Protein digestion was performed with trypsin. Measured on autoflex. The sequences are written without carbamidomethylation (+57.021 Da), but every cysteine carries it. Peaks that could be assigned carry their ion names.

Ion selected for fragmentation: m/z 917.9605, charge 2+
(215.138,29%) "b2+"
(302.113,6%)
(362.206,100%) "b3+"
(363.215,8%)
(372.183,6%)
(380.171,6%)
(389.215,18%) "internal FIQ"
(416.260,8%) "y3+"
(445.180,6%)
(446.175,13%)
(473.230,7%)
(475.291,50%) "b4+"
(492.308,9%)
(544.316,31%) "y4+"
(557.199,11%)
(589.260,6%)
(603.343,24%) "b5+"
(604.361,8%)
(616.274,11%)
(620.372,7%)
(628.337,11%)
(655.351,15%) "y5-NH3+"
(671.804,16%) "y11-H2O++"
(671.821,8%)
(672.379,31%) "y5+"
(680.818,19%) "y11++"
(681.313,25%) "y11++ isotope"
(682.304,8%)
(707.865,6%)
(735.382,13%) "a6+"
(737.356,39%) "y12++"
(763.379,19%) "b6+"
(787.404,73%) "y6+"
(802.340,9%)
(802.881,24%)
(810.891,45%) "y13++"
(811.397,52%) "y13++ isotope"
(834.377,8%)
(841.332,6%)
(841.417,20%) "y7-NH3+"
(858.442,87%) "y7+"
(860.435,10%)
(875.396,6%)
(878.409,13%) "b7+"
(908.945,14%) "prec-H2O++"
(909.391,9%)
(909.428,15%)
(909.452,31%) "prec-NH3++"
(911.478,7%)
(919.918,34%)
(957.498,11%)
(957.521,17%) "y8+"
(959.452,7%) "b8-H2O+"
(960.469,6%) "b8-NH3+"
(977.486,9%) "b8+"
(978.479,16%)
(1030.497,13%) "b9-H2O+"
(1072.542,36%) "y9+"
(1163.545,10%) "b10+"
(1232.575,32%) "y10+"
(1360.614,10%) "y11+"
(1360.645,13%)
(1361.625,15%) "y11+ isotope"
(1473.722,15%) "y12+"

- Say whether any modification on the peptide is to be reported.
  No.

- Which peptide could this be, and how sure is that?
  TLFIQCDVADQQQLR
Assignment confidence: 0.99
Close rivals: none found

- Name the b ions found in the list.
  b2, b3, b4, b5, b6, b7, b8 and b10.

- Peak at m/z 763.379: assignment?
  It is b6+ at m/z 763.379: the first 6 residues (TLFIQC), charge 1+.